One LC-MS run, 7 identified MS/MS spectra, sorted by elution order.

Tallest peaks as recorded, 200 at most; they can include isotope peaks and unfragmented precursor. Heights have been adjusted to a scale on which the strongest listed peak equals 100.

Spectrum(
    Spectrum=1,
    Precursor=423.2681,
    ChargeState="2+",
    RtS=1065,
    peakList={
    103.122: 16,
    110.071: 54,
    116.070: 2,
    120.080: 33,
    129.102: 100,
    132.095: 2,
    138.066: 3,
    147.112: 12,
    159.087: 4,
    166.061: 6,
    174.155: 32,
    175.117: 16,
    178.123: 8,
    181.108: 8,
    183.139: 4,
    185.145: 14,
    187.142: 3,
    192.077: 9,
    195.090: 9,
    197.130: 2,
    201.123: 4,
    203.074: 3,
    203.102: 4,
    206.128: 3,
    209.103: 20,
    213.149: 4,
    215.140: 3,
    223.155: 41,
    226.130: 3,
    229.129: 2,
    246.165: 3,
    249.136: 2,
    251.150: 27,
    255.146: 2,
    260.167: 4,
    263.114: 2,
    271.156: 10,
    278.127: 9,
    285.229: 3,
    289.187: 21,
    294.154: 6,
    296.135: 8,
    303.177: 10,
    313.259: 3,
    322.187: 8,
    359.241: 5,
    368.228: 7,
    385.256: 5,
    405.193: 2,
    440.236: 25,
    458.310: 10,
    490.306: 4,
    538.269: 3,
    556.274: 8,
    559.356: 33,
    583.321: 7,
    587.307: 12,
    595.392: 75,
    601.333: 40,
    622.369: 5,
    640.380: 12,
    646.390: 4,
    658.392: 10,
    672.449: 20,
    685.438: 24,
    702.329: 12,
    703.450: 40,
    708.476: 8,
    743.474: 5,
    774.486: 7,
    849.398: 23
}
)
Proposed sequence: TAITVLAR via the M+1 peak
Est. probability: 90%
Molecular formula: C37H69N11O11 | Matched intensity: 10% | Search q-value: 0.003 | Measured neutral mass: 844.522 Da (M+1 peak)
Ion assignments: 559.356: y5, 672.449: y6, 175.117: y1, 458.310: y4, 743.474: y7, 359.241: y3, 229.129: y2-NH3

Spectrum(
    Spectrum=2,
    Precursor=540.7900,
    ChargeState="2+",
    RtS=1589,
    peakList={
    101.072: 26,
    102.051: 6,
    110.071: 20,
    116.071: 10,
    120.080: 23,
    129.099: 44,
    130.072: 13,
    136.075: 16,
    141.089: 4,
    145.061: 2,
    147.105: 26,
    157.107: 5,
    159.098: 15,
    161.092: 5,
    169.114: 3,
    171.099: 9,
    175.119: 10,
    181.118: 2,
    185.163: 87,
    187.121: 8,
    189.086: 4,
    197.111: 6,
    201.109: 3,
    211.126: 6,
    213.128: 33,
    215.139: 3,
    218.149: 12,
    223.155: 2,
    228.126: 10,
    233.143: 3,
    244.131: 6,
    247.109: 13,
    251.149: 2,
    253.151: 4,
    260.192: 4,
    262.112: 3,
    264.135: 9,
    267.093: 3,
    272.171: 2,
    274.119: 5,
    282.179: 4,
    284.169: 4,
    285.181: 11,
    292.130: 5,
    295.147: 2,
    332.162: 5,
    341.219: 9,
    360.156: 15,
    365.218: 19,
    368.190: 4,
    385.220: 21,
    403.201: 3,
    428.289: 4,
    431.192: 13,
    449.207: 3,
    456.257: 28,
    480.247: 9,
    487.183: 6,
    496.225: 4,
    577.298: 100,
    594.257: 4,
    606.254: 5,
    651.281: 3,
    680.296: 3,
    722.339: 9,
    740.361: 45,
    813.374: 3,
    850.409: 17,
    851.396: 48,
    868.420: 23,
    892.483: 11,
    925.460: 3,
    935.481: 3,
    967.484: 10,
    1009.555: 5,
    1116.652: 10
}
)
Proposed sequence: LVQYPDFAK
Est. probability: 99%
Molecular formula: C52H77N11O14 | Matched intensity: 52% | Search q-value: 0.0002 | Measured neutral mass: 1079.565 Da | Cleavage: one end was not made by the enzyme
Ion assignments: 577.298: y5, 185.163: a2, 851.396: y7-NH3, 740.361: y6, 101.072: immonium Q, 120.080: immonium F, 868.420: y7, 365.218: y3, 850.409: y7-H2O, 136.075: immonium Y, 360.156: int(PDF), 431.192: int(PDFA), 218.149: y2, 967.484: y8, 264.135: int(QY-CO), 341.219: b3, 480.247: y4, 292.130: int(QY)

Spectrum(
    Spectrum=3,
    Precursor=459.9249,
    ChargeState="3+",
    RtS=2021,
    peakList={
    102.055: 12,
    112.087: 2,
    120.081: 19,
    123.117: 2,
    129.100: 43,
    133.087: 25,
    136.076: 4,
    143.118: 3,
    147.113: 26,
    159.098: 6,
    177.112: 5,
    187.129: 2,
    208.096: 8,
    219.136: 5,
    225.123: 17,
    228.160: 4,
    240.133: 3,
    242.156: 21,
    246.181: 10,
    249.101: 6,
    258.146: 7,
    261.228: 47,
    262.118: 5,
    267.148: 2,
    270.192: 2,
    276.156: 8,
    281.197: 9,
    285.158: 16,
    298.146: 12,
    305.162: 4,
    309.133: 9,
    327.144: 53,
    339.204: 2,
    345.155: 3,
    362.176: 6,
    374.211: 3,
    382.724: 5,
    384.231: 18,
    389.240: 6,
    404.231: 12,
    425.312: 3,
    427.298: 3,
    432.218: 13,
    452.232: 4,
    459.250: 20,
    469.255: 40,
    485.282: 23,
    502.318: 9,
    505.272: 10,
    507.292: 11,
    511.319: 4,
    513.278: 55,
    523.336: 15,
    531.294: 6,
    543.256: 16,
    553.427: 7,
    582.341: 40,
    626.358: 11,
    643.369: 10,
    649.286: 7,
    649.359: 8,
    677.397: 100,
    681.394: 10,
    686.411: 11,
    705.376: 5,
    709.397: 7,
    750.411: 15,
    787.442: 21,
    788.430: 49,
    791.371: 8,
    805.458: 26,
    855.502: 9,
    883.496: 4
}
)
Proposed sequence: RINELTM(+15.99)LIEK via the M+2 peak
Est. probability: 99%
Molecular formula: C59H106N16O19S | Matched intensity: 21% | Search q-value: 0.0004 | Measured neutral mass: 1376.753 Da (M+2 peak)
Ion assignments: 513.278: b4, 147.113: y1, 485.282: a4, 384.231: b3, 750.411: y6, 102.055: immonium E, 626.358: b5, 686.411: y6-CH4SO, 502.318: y4, 649.359: y5, 276.156: y2, 258.146: y2-H2O, 709.397: b6-H2O, 389.240: y3, 112.087: immonium R-NH3, 270.192: b2

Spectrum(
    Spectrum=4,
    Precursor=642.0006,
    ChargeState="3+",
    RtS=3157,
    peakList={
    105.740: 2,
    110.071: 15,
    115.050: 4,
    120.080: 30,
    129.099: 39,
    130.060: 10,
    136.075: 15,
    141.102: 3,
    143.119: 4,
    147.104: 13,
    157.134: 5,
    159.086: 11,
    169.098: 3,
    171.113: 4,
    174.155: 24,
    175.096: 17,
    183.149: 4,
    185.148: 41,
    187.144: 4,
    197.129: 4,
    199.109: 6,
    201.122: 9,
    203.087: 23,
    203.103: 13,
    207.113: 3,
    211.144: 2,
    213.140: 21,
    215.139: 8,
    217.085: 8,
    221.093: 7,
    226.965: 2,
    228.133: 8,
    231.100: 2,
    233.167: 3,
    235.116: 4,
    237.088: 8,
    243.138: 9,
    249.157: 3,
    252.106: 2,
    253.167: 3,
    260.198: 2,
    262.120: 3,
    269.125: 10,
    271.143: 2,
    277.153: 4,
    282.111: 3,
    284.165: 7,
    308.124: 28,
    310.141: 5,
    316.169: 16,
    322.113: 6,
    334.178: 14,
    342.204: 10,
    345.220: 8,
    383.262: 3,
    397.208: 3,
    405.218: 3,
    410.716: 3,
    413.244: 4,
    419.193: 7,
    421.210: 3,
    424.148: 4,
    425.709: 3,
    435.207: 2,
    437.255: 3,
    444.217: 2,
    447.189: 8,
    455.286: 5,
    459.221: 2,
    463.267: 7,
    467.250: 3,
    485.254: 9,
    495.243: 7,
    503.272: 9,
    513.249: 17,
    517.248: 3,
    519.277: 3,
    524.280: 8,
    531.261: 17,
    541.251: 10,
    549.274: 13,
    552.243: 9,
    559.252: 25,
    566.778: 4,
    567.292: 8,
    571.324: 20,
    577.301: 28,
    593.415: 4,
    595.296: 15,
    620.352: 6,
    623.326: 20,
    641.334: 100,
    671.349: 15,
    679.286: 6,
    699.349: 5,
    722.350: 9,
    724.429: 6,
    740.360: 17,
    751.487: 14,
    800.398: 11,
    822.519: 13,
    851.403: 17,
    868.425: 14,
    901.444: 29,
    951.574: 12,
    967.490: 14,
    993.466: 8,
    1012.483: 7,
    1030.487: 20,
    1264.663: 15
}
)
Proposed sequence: VIEIAPGNVETEFSYVR via the M+1 peak
Est. probability: 99%
Molecular formula: C87H135N21O28 | Matched intensity: 14% | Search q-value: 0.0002 | Measured neutral mass: 1922.980 Da (M+1 peak)
Ion assignments: 120.080: immonium F, 901.444: y7, 1030.487: y8, 136.075: immonium Y, 671.349: y5, 800.398: y6, 342.204: b3, 524.280: y4, 1012.483: y8-H2O, 699.349: y12++, 455.286: b4, 437.255: y3

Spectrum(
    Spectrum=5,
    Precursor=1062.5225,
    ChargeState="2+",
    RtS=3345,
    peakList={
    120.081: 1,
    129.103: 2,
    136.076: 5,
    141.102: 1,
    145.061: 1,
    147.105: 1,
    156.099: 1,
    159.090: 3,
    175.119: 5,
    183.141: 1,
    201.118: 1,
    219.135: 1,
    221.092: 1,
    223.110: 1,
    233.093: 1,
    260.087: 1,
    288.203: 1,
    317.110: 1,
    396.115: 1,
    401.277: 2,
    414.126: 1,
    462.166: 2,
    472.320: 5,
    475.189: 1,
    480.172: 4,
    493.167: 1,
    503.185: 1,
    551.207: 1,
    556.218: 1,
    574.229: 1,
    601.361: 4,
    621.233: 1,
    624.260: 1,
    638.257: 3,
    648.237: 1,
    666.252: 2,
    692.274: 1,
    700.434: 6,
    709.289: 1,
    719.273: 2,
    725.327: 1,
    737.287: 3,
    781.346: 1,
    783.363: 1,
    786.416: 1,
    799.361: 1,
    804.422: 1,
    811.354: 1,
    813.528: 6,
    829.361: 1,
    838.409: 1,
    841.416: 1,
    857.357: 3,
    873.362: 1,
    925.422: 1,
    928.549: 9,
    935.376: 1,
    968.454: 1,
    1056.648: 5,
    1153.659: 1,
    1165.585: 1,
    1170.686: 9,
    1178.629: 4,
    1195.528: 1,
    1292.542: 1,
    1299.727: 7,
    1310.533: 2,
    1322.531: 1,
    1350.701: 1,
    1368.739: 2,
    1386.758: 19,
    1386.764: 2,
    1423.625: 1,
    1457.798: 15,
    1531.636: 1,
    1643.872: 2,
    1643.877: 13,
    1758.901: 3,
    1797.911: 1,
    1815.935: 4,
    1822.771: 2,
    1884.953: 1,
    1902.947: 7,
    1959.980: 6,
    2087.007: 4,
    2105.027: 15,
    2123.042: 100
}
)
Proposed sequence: YGSGDWASENKDIVEALIR via the M+1 peak
Est. probability: 99%
Molecular formula: C93H143N25O32 | Matched intensity: 77% | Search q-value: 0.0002 | Measured neutral mass: 2123.030 Da (M+1 peak)
Ion assignments: 2123.042: precursor, 1386.758: y12, 1457.798: y13, 1643.877: y14, 1170.686: y10, 928.549: y8, 1902.947: y17, 1299.727: y11, 1959.980: y18, 700.434: y6, 472.320: y4, 1056.648: y9, 175.119: y1, 136.076: immonium Y, 601.361: y5, 1815.935: y16, 480.172: b5, 737.287: b7, 159.090: immonium W, 638.257: a6, 1758.901: y15, 1310.533: b12, 1368.739: y12-H2O, 666.252: b6, 462.166: b5-H2O, 719.273: b7-H2O, 288.203: y2, 1884.953: y17-H2O, 648.237: b6-H2O, 317.110: int(GSGD), 1423.625: b13, 1153.659: y10-NH3, 221.092: b2, 1797.911: y16-H2O, 260.087: int(SGD), 145.061: int(GS)

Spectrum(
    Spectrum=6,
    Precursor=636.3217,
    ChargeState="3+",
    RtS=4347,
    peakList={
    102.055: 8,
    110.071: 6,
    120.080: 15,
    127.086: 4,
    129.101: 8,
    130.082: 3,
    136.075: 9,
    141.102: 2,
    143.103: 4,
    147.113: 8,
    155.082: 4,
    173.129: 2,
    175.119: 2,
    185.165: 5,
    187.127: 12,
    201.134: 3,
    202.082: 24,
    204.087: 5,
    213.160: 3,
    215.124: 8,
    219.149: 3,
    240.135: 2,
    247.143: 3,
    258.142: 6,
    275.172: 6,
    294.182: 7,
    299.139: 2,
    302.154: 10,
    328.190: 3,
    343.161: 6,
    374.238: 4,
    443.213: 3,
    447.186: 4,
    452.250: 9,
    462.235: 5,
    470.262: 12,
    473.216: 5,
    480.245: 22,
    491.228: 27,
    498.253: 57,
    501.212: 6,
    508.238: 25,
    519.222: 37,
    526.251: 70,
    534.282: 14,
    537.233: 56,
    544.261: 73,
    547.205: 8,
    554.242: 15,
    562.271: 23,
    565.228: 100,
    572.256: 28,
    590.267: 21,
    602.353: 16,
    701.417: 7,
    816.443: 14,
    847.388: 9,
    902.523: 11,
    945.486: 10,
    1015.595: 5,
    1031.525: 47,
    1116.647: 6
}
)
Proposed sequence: APSFDESLLEDVIDVQK via the M+2 peak
Est. probability: 90%
Molecular formula: C84H133N19O31 | Matched intensity: 12% | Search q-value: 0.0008 | Measured neutral mass: 1905.943 Da (M+2 peak)
Ion assignments: 602.353: y5, 120.080: immonium F, 816.443: y7, 945.486: y8, 847.388: b8, 102.055: immonium E, 129.101: y1-H2O, 147.113: y1, 701.417: y6, 258.142: y2-NH3, 275.172: y2, 374.238: y3, 141.102: a2

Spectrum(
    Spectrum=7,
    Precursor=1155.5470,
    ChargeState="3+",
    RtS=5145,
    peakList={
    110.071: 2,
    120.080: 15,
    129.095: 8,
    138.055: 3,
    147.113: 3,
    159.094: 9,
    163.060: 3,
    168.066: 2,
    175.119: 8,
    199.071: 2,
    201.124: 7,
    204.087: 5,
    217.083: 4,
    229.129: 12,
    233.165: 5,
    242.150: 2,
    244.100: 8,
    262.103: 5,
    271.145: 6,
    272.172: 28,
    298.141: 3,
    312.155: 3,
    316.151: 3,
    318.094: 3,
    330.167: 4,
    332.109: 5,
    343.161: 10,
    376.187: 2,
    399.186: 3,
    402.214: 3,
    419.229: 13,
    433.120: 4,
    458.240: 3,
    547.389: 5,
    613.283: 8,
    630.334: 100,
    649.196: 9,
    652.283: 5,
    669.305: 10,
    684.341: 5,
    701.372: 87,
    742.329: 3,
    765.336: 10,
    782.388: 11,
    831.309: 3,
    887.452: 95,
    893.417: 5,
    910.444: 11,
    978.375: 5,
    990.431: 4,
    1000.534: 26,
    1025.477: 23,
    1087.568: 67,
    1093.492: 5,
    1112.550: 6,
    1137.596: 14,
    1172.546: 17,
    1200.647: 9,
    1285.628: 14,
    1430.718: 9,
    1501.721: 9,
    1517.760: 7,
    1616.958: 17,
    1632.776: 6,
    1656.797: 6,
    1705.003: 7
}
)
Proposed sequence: FLFNM(+15.99)IQDFLTDLSEDSDDISIWAPNPFR via the M+2 peak
Est. probability: 98%
Molecular formula: C158H228N36O50S | Matched intensity: 72% | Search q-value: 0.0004 | Measured neutral mass: 3463.619 Da (M+2 peak)
Ion assignments: 630.334: y5, 887.452: y7, 701.372: y6, 1087.568: y9, 1000.534: y8, 1025.477: b8, 1172.546: b9, 120.080: immonium F, 1285.628: b10, 910.444: b7, 782.388: b6, 669.305: b5, 1200.647: y10, 159.094: immonium W, 1430.718: y12, 175.119: y1, 201.124: int(LS), 1632.776: y14, 332.109: int(SED), 233.165: a2, 893.417: b7-NH3, 684.341: y6-NH3, 652.283: b5-NH3, 217.083: int(TD), 330.167: int(LTD), 433.120: int(DSDD), 318.094: int(DSD), 458.240: int(SIWA), 402.214: y3-NH3, 298.141: int(DLS-H2O), 316.151: int(DLS), 312.155: int(LTD-H2O), 376.187: int(DFL), 199.071: int(TD-H2O), 242.150: int(IQ)

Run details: Proteolytic enzyme: trypsin.